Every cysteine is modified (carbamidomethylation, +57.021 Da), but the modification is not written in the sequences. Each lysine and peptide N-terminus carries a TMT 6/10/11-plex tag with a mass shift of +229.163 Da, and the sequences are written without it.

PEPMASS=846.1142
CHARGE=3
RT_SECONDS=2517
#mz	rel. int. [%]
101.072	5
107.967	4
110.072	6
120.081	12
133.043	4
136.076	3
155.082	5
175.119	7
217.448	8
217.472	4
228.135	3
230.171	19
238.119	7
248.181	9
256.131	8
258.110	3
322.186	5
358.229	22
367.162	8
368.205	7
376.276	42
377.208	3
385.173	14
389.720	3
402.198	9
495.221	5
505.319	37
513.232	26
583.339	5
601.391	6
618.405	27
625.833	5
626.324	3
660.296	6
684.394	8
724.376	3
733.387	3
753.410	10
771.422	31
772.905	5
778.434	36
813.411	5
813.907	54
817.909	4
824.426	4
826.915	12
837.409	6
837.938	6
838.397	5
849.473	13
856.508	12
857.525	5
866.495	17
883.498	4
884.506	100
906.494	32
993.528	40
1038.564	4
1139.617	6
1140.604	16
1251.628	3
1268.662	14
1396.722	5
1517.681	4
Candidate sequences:
* QPQTSLPGTEQFSGACLEK (0.99)
Elemental formula: C104[13C]8H180N26[15N]2O36S
Theoretical neutral mass: 2535.3045 Da
Explained intensity: 75%
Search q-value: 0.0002
Taxon: Rattus norvegicus
Measured neutral mass: 2535.321 Da
Order not shown by the fragments: P2-Q3, P7-T9
Matched peaks:
- y1 +K, 376.276
- y2 +E, 505.319
- y3 +L, 618.405
- y4 +C, 778.434
- y4++, 389.720
- y5 +A, 849.473
- y6 +G, 906.494
- y7 +S, 993.528
- y8 +F, 1140.604
- y13++, 826.915
- b1 +Q, 358.229
- b3 +PQ, 583.339
- b4 +T, 684.394
- b5 +S, 771.422
- b6 +L, 884.506
- b9 +PGT, 1139.617
- b10 +E, 1268.662
- b11 +Q, 1396.722
- y9-H2O++, 625.833
- y9-NH3++, 626.324
- y13-H2O++, 817.909
- b5-H2O, 753.410
- b6-H2O, 866.495
- a6, 856.508
- internal PG, 155.082
- internal PGT-H2O, 238.119
- internal PGT, 256.131
- internal EQ, 258.110
- internal PGTE, 385.173
- internal PGTEQ, 513.232
- internal PGTEQF, 660.296
- immonium Q, 101.072
- immonium F, 120.081
- immonium C(cam), 133.043
- cleaved tag, 230.171

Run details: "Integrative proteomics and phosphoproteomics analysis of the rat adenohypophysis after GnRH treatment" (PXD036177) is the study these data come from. Species sampled: Rattus norvegicus. Sample conditions: material: adenohypophysis; multiplexed conditions: negative control and GnRH (gonadorelin) treated. The digestion used trypsin. Mass spectrometer Q Exactive HF, fragmentation HCD.